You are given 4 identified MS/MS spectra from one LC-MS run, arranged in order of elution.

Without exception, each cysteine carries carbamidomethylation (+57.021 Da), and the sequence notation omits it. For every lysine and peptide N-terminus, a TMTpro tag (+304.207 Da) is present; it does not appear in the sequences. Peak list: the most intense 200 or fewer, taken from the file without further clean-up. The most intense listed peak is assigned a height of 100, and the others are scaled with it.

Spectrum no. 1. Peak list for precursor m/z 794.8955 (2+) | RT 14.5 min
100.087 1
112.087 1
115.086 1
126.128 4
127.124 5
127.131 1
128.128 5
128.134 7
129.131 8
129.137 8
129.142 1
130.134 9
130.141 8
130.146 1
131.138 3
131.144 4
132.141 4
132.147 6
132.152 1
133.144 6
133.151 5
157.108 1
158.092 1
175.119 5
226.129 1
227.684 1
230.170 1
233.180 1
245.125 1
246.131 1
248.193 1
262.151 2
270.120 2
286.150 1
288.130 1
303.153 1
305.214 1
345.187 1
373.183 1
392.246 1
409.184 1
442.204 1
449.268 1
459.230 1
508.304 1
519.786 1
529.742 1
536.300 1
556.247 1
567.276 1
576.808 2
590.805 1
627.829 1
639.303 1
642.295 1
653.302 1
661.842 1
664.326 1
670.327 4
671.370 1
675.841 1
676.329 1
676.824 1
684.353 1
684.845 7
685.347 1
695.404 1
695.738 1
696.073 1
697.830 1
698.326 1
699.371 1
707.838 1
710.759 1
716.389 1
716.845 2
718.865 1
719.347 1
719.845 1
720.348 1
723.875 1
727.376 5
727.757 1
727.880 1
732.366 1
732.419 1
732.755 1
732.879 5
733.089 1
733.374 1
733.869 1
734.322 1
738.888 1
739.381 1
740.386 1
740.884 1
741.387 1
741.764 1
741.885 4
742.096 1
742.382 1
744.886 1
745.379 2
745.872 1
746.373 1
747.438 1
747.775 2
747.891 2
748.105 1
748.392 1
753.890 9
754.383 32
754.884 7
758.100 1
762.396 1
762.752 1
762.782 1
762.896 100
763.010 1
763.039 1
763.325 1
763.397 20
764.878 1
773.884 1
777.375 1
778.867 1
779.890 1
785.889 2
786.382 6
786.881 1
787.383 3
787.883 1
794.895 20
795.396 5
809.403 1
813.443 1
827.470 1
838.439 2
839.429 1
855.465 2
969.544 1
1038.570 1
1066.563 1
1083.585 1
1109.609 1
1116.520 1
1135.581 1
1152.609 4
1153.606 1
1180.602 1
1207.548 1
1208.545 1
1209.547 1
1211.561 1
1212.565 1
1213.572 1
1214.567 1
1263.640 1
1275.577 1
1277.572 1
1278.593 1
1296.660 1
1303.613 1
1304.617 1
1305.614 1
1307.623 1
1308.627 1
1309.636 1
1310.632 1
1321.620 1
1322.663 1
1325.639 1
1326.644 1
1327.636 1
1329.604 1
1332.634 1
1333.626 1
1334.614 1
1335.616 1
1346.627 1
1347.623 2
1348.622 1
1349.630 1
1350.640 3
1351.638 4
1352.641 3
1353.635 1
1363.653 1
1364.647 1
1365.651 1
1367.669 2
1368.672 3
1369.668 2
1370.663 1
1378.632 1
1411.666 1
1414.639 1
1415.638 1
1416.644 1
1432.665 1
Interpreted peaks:
112.087	imm(R-NH3)
126.128	reporter
127.124	reporter
127.131	reporter
128.128	reporter
128.134	reporter
129.131	reporter
129.137	reporter
129.142	reporter
130.134	reporter
130.141	reporter
130.146	reporter
131.138	reporter
131.144	reporter
132.141	reporter
132.147	reporter
132.152	reporter
133.144	reporter
133.151	reporter
157.108	y1-H2O
158.092	y1-NH3
175.119	y1
245.125	y2-NH3
262.151	y2
305.214	whole tag
345.187	y3-CH4SO
392.246	b1
409.184	y3
449.268	b2
459.230	y4-CH4SO
508.304	a3
536.300	b3
590.805	b8 2+
664.326	b9 2+
670.327	y6-CH4SO
671.370	a4
699.371	b4
707.838	b10 2+
734.322	y6
762.896	parent-CH4SO 2+
785.889	parent-H2O 2+
786.382	parent-NH3 2+
786.881	parent-NH3 2+ iso1
794.895	parent 2+
795.396	parent 2+ iso1
827.470	a5
838.439	b5-NH3
855.465	b5
1038.570	a7
1066.563	b7
1152.609	a8
1153.606	a8 iso1
1180.602	b8
1263.640	b9-CH4SO
1309.636	b9-H2O
1310.632	b9-H2O iso1
Best match: SGSYRPNNM[+15.9949]SR [0.90]
Modifications: oxidation on M9; Formula: C58[13C]7H106N20[15N]2O22S; Backbone bonds with an ion: 9 of 10

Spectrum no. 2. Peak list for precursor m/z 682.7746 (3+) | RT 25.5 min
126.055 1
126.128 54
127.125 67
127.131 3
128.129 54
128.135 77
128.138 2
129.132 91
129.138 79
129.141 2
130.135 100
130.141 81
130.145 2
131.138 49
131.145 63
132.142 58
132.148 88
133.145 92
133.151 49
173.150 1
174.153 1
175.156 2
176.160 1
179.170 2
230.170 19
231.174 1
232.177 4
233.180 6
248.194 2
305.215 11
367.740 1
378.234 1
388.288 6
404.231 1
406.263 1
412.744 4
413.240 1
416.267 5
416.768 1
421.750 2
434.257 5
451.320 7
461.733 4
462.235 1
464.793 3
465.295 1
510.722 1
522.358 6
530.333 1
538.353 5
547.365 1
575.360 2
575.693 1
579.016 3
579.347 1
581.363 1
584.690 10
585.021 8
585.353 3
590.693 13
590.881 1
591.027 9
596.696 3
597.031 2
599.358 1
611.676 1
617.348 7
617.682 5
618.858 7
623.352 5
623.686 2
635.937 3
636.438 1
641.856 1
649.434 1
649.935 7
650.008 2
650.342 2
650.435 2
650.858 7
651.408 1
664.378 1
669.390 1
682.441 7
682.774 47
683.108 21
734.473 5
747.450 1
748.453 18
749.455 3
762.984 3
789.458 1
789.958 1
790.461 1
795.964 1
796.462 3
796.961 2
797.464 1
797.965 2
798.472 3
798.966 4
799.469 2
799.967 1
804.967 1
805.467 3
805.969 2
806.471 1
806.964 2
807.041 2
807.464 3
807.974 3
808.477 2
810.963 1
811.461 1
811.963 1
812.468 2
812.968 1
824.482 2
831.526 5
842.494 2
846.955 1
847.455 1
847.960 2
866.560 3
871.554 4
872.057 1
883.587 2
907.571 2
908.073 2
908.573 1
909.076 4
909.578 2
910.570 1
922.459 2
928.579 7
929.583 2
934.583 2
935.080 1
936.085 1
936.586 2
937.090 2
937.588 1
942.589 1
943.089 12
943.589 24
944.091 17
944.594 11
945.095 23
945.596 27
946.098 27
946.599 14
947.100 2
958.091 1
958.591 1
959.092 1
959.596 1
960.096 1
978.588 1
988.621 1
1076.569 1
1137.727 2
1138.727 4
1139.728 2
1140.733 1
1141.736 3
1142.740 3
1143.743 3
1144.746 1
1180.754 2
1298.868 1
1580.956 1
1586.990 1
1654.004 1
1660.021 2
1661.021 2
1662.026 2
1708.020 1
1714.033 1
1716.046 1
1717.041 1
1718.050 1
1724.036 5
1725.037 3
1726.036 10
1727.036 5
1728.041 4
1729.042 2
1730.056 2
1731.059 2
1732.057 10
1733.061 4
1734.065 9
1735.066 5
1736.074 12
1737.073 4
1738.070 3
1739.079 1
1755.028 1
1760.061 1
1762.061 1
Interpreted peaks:
126.128	reporter
127.125	reporter
127.131	reporter
128.129	reporter
128.135	reporter
128.138	reporter
129.132	reporter
129.138	reporter
129.141	reporter
130.135	reporter
130.141	reporter
130.145	reporter
131.138	reporter
131.145	reporter
132.142	reporter
132.148	reporter
133.145	reporter
133.151	reporter
305.215	whole tag
406.263	a1
434.257	b1
451.320	y1
522.358	y2
538.353	y6 3+
590.881	y5 2+
649.935	b3 2+
650.435	b3 2+ iso1
682.774	parent 3+
683.108	parent 3+ iso1
748.453	y4
749.455	y4 iso1
762.984	b5 2+
866.560	b2
1180.754	y5
1298.868	b3
Best match: EKKPEAK [0.90]
Modifications: only the fixed ones; Formula: C68[13C]28H164N14[15N]8O24; Backbone bonds with an ion: 5 of 6

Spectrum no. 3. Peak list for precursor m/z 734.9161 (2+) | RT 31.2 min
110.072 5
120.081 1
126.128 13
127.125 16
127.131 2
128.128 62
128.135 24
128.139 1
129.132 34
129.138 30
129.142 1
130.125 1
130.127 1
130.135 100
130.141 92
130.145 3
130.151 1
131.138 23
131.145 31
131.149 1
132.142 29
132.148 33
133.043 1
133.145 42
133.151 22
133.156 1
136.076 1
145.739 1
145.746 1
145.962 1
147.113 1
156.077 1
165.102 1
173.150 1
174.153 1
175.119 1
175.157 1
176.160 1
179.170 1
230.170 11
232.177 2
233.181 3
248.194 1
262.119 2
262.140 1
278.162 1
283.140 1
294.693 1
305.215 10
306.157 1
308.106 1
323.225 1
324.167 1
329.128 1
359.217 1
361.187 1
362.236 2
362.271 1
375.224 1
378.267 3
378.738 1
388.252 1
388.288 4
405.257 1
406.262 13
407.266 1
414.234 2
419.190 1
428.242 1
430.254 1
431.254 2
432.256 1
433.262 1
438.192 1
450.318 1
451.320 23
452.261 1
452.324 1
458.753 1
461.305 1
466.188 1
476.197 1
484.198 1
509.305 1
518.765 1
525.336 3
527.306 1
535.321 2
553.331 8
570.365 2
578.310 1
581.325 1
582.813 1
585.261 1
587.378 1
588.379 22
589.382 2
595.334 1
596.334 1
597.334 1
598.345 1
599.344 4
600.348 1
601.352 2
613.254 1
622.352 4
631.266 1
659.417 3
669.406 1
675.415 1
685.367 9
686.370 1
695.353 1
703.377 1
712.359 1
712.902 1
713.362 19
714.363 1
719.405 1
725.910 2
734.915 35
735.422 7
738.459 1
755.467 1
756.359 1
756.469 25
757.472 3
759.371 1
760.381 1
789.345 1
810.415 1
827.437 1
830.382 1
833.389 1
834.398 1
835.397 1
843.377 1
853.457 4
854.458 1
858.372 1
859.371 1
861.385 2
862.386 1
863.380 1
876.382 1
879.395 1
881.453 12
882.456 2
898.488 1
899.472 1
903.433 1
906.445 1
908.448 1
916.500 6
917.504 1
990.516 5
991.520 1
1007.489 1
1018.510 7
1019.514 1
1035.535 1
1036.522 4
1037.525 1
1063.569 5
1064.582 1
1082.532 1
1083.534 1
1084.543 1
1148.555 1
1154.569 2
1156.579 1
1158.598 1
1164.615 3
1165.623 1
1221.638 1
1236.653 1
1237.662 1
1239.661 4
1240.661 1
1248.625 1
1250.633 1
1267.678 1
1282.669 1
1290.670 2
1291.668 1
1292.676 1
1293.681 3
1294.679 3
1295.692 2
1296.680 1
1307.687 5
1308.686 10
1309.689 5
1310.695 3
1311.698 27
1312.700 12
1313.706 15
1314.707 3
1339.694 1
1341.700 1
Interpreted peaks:
110.072	imm(H)
120.081	imm(F)
126.128	reporter
127.125	reporter
127.131	reporter
128.128	reporter
128.135	reporter
128.139	reporter
129.132	reporter
129.138	reporter
129.142	reporter
130.127	reporter
130.135	reporter
130.141	reporter
130.145	reporter
131.138	reporter
131.145	reporter
131.149	reporter
132.142	reporter
132.148	reporter
133.043	imm(C(cam))
133.145	reporter
133.151	reporter
133.156	reporter
305.215	whole tag
306.157	PAH internal
308.106	FC internal
329.128	CPA internal
378.267	a1
378.738	y4 2+
406.262	b1
407.266	b1 iso1
451.320	y1
452.324	y1 iso1
458.753	y5 2+
466.188	CPAH internal
476.197	FCPA internal
525.336	a2
535.321	b2-H2O
553.331	b2
570.365	y2-H2O
588.379	y2
589.382	y2 iso1
659.417	y3
685.367	a3
686.370	a3 iso1
695.353	b3-H2O
713.362	b3
714.363	b3 iso1
725.910	parent-H2O 2+
734.915	parent 2+
735.422	parent 2+ iso1
738.459	y4-H2O
756.469	y4
757.472	y4 iso1
810.415	b4
853.457	a5
854.458	a5 iso1
881.453	b5
882.456	b5 iso1
899.472	y5-NH3
916.500	y5
917.504	y5 iso1
990.516	a6
991.520	a6 iso1
1018.510	b6
1019.514	b6 iso1
1063.569	y6
1064.582	y6 iso1
Best match: TFCPAHK [0.99]
Modifications: only the fixed ones; Formula: C54[13C]14H107N13[15N]4O16S; Backbone bonds with an ion: 6 of 6

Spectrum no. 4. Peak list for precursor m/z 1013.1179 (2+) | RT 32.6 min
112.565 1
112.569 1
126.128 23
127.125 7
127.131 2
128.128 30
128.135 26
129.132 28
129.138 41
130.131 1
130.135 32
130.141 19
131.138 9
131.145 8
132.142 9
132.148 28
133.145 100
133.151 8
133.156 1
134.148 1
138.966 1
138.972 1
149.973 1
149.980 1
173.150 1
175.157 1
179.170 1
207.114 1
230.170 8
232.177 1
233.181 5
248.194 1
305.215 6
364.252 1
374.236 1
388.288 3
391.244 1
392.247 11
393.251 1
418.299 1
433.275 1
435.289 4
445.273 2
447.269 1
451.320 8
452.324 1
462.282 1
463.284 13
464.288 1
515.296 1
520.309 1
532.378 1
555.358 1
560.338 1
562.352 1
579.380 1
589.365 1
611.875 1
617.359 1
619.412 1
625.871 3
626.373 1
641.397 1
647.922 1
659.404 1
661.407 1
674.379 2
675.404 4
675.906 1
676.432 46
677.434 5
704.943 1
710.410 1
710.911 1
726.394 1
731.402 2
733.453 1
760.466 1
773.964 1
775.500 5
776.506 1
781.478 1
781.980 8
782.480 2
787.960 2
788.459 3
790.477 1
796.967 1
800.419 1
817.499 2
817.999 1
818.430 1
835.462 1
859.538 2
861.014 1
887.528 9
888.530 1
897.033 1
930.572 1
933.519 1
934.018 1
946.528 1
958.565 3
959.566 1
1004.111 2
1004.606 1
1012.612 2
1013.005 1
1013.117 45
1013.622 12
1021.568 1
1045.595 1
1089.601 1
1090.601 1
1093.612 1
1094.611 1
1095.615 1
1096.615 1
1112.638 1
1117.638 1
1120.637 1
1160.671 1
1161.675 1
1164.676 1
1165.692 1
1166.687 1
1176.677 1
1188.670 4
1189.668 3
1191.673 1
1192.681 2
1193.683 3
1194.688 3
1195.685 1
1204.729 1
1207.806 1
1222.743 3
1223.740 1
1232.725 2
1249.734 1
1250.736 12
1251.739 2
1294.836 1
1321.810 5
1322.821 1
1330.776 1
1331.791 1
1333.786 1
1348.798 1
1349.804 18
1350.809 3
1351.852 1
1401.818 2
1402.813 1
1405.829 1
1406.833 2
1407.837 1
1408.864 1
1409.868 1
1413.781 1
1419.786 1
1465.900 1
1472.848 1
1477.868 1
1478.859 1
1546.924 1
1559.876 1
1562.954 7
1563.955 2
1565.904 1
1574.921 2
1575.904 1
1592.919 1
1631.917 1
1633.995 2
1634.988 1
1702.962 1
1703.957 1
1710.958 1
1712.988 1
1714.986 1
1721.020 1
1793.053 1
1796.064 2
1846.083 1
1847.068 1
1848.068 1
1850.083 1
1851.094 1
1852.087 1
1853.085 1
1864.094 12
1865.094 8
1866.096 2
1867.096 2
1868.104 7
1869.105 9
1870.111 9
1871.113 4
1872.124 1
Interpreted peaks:
126.128	reporter
127.125	reporter
127.131	reporter
128.128	reporter
128.135	reporter
129.132	reporter
129.138	reporter
130.131	reporter
130.135	reporter
130.141	reporter
131.138	reporter
131.145	reporter
132.142	reporter
132.148	reporter
133.145	reporter
133.151	reporter
133.156	reporter
134.148	reporter
305.215	whole tag
364.252	a1
392.247	b1
393.251	b1 iso1
435.289	a2
445.273	b2-H2O
451.320	y1
452.324	y1 iso1
463.284	b2
464.288	b2 iso1
532.378	KV internal
560.338	b3
562.352	y2-NH3
579.380	y2
589.365	a4
617.359	b4
619.412	SKV internal
625.871	b8 2+
626.373	b8 2+ iso1
647.922	y6 2+
659.404	y3-NH3
674.379	b5
675.404	b9 2+
675.906	b9 2+ iso1
676.432	y3
677.434	y3 iso1
704.943	y8 2+
731.402	b6
733.453	y9 2+
775.500	y4
776.506	y4 iso1
781.980	y10 2+
782.480	y10 2+ iso1
787.960	b11 2+
788.459	PGGGSK internal
800.419	b7-H2O
817.499	y11 2+
817.999	y11 2+ iso1
818.430	b7
1004.111	parent-H2O 2+
1004.606	parent-H2O 2+ iso1
1013.117	parent 2+
1013.622	parent 2+ iso1
1207.806	y5
1222.743	a8
1223.740	a8 iso1
1232.725	b8-H2O
1250.736	b8
1251.739	b8 iso1
1294.836	y6
1321.810	a9
1322.821	a9 iso1
1331.791	b9-H2O
1349.804	b9
1350.809	b9 iso1
1351.852	y7
1465.900	y9
1546.924	a11
1562.954	y10
1563.955	y10 iso1
1574.921	b11
1633.995	y11
1634.988	y11 iso1
Best match: SAPGGGSKVPQK [0.99]
Modifications: only the fixed ones; Formula: C71[13C]21H156N18[15N]6O25; Backbone bonds with an ion: 11 of 11

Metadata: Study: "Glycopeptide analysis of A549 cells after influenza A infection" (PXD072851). Sample details: organism: Homo sapiens; influenza A virus; strain: A549; material: cells; fraction: F14. The proteins were cleaved with trypsin. The fragments were produced by HCD.